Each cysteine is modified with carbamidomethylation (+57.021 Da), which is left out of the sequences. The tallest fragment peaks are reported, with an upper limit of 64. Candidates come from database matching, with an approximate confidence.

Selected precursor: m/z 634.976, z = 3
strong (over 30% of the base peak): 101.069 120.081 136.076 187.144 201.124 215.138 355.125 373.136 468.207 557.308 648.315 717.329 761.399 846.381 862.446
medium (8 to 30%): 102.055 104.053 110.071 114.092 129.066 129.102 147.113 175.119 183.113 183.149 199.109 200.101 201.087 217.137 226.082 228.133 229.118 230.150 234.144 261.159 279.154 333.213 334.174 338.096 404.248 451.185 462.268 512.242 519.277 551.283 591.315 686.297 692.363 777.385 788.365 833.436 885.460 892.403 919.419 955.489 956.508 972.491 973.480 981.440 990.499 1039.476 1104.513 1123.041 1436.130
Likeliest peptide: ENELAEVQQTLEDAVSK
Posterior probability: 90%
Modifications: none | Monoisotopic mass: 1901.9218 Da | Explained intensity: 36% | Bonds covered: 11 of 16 | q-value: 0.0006 | Organism: Drosophila melanogaster | Measured neutral mass: 1901.906 Da
Fragment assignments: 101.069 Imm-Q, 102.055 a1, 129.102 y1-H2O, 147.113 y1, 226.082 b2-H2O, 234.144 y2, 333.213 y3, 355.125 b3-H2O, 373.136 b3, 404.248 y4, 468.207 b4-H2O, 519.277 y5, 648.315 y6, 686.297 b6, 761.399 y7, 862.446 y8, 972.491 y9-H2O, 973.480 y9-NH3, 990.499 y9

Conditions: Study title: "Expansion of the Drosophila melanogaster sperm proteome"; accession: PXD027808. The sample was prepared from Drosophila melanogaster. Recorded for this sample: strain: w1118; material: sperm from seminal vesicles; time: 7 days old; medium: cornmeal medium. For digestion, trypsin was used. Acquisition was done on Q Exactive.